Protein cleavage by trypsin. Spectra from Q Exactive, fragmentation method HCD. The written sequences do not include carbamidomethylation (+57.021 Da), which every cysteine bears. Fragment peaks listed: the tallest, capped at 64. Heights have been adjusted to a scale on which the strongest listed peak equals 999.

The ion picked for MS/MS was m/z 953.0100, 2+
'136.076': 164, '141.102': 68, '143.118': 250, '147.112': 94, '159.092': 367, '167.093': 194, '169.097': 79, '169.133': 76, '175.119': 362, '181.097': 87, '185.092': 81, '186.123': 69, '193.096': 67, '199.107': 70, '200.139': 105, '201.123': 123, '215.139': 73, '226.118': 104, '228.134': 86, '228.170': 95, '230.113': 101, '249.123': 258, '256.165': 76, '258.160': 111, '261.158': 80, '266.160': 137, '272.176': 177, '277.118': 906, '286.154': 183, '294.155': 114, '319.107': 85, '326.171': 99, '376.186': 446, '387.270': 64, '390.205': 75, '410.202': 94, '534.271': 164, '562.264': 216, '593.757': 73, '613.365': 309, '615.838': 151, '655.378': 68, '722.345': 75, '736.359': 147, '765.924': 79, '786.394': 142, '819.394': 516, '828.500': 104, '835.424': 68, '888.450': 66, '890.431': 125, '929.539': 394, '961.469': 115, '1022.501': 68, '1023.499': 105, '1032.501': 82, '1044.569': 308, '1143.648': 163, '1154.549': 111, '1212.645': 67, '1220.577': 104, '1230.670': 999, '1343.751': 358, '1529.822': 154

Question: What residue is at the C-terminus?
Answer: Arginine, R.

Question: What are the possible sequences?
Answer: FEVWISVDTSKPEVIR [99%]

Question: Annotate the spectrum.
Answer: 175.119 (y1); 387.270 (y3); 613.365 (y5); 828.500 (y7); 929.539 (y8); 1044.569 (y9); 1143.648 (y10); 1230.670 (y11); 615.838 (y11++); 1343.751 (y12); 1529.822 (y13); 277.118 (b2); 376.186 (b3); 562.264 (b4); 1212.645 (y11-H2O); 249.123 (a2); 534.271 (a4); 201.123 (int IS); 258.160 (int VW-CO); 286.154 (int VW); 326.171 (int PEV); 159.092 (imm. W)